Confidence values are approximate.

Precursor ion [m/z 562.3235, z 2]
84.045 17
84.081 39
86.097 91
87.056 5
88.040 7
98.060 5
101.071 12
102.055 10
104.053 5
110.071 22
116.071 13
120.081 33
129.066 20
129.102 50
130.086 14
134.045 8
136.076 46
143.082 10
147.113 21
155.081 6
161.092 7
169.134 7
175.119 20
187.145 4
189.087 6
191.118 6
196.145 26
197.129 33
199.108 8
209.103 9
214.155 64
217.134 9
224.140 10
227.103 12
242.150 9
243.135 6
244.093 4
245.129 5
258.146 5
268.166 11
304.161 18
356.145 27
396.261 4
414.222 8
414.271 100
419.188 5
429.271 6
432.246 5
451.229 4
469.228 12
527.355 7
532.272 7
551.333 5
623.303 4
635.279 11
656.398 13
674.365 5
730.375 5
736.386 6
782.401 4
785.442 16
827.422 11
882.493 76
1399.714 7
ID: QIPEEIPGLK
Match confidence: high
PTMs: none
Molecular formula: C51H86N12O16
Precursor error: +3.5 ppm
Intensity explained: 60%
Bonds covered: 6 of 9
Protein: Component of SufBCD complex, ATP-binding component of ABC superfamily (sufC, A0A0B7GTI4)
Location: 88-97
Observed mass: 1122.632 Da
Specificity: one end was not made by the enzyme
Stretches of unproven order: Q1-I2, P7-L9
Matched peaks: 84.045 = imm. E-H2O | 84.081 = imm. K-NH3 | 86.097 = imm. L/I | 101.071 = a1 | 102.055 = imm. E | 129.102 = y1-H2O | 130.086 = y1-NH3 | 147.113 = y1 | 155.081 = PG internal | 199.108 = PE-CO internal | 214.155 = a2 | 224.140 = b2-H2O | 227.103 = PE internal | 242.150 = b2 | 243.135 = EI internal | 268.166 = IPG internal | 356.145 = PEE internal | 396.261 = y4-H2O | 414.271 = y4 | 469.228 = IPEE internal | 527.355 = y5 | 623.303 = PEEIPG internal | 656.398 = y6 | 785.442 = y7 | 882.493 = y8

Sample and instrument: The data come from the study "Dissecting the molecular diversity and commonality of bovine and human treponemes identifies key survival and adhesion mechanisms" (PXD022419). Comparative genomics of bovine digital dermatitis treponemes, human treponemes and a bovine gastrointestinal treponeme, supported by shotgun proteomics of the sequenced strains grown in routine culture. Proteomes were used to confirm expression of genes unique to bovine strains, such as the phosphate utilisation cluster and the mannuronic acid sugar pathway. Sample conditions: organism: Treponema phagedenis; material: cell pellet. Digestion protease: trypsin. The data come from Q Exactive.